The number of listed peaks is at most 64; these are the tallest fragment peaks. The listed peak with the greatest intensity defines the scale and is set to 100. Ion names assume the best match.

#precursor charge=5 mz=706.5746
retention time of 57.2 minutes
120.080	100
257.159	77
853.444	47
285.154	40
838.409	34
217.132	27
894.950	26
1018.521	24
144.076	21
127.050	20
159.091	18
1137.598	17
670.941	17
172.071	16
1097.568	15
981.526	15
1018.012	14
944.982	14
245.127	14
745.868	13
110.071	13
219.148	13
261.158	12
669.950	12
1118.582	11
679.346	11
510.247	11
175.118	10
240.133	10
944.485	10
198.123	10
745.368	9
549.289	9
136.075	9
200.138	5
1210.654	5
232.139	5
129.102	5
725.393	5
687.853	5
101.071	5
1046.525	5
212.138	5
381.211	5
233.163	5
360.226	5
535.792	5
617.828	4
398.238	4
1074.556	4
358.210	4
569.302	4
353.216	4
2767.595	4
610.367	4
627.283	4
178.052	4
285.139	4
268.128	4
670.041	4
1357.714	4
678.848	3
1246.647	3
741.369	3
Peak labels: 101.071 immonium Q | 110.071 immonium H | 120.080 immonium F | 144.076 a_1 | 159.091 immonium W | 172.071 b_1 | 175.118 y_1 | 217.132 int(PF-CO) | 232.139 y_2 | 233.163 int(IF-CO) | 245.127 int(PF) | 257.159 a_2 | 261.158 int(IF) | 268.128 b_2-NH3 | 285.154 b_2 | 358.210 int(PFL) | 360.226 int(LFV) | 381.211 b_3-NH3 | 398.238 b_3 | 510.247 y_4 | 569.302 b_9 2+ | 617.828 b_10 2+ | 679.346 y_11-NH3 2+ | 687.853 y_11 2+ | 745.368 y_12 2+ | 745.868 y_12 2+ iso1 | 838.409 y_13 2+ | 853.444 y_7 | 894.950 y_14 2+ | 944.485 y_15 2+ | 944.982 y_15 2+ iso1 | 981.526 y_8 | 1018.012 y_16 2+ | 1018.521 y_16 2+ iso1 | 1074.556 y_17 2+ | 1118.582 y_9 | 1137.598 b_9 | 1246.647 y_10
Top candidate: (cam)-NLLIFHVDQPFLFVLWDQQHKFPVFMGR 75%
Neutral mass: 3527.837 Da

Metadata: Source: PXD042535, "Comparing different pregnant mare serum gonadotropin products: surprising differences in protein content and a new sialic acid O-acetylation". Species: Equus caballus. The study compares the protein composition and the site-specific N-glycosylation of four commercial pregnant mare serum gonadotropin (equine chorionic gonadotropin) products by proteomics. Each product is one run, analysed for protein identification and glycopeptides. Protein cleavage by trypsin. Instrument: Q Exactive.